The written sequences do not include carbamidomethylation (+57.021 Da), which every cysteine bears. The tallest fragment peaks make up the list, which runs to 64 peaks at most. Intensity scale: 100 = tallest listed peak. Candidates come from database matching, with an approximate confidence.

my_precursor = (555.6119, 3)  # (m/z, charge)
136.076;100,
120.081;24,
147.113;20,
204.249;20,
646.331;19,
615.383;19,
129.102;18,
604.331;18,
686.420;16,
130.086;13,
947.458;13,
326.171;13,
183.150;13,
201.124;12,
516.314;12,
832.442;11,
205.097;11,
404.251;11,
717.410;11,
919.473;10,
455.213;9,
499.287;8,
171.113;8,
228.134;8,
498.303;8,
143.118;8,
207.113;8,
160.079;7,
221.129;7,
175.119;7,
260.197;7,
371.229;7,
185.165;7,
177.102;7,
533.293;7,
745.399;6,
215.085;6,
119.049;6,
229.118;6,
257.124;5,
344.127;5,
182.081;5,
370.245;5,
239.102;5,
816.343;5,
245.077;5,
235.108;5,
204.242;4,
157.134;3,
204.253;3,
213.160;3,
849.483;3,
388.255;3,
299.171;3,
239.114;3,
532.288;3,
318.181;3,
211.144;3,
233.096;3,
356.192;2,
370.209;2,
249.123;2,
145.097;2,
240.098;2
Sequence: MTEPIDEYAVQQLK, 99%
Modifications: none
Elemental formula: C73H117N17O25S
Calculated monoisotopic mass: 1663.8127 Da
Mass error: +0.7 ppm
Share of listed intensity explained: 61%
Backbone bonds with an ion: 8 of 13
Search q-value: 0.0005
Neutral mass: 1663.814 Da
Cleavage: one end was not made by the enzyme
Residues the ladder does not order: M1-T2, E3-E7
Interpreted peaks: 147.113 y1, 260.197 y2, 388.255 y3, 516.314 y4, 615.383 y5, 686.420 y6, 849.483 y7, 233.096 b2, 816.343 b7, 129.102 y1-H2O, 130.086 y1-NH3, 370.245 y3-H2O, 371.229 y3-NH3, 498.303 y4-H2O, 499.287 y4-NH3, 215.085 b2-H2O, 344.127 b3-H2O, 143.118 int(AV-CO), 171.113 int(AV), 183.150 int(PI-CO), 201.124 int(ID-CO), 207.113 int(YA-CO), 211.144 int(PI), 228.134 int(VQ), 229.118 int(ID), 235.108 int(YA), 245.077 int(DE), 257.124 int(QQ), 299.171 int(AVQ), 326.171 int(PID), 356.192 int(VQQ), 370.209 int(QQL), 455.213 int(EPID), 136.076 immonium Y

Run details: Protease used: trypsin. Data acquired on Q Exactive.